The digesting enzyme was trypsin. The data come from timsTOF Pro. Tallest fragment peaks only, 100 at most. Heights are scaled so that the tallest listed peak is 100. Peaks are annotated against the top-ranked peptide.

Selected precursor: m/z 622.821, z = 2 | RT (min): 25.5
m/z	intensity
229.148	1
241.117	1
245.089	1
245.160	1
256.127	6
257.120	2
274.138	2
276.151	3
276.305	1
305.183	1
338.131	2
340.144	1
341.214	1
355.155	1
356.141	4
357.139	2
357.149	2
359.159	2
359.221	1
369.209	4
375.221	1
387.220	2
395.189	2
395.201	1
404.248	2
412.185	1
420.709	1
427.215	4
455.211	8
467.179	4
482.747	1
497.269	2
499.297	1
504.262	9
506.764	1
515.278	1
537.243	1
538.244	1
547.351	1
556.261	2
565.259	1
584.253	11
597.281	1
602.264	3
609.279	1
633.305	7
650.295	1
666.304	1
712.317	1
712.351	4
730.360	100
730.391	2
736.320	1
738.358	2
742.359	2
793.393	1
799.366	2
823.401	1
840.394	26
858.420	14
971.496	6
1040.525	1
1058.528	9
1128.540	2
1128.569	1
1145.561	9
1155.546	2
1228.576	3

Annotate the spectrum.
y6 (730.360), y7 (858.420), internal PEEVE (584.253), y10 (1145.561), y4 (504.262), y9 (1058.528), internal PEEV (455.211), y5 (633.305), y8 (971.496), b3-H2O (256.127), y6-H2O (712.351), b4-H2O (369.209), internal PEE (356.141), y2 (276.151), b5-H2O (497.269), b3 (274.138), internal PEE-H2O (338.131), y10-NH3 (1128.540), b4 (387.220), y7-H2O++ (420.709), b5 (515.278), y9-H2O (1040.525), y3 (375.221)

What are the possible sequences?
VSSLQPEEVEK (very high)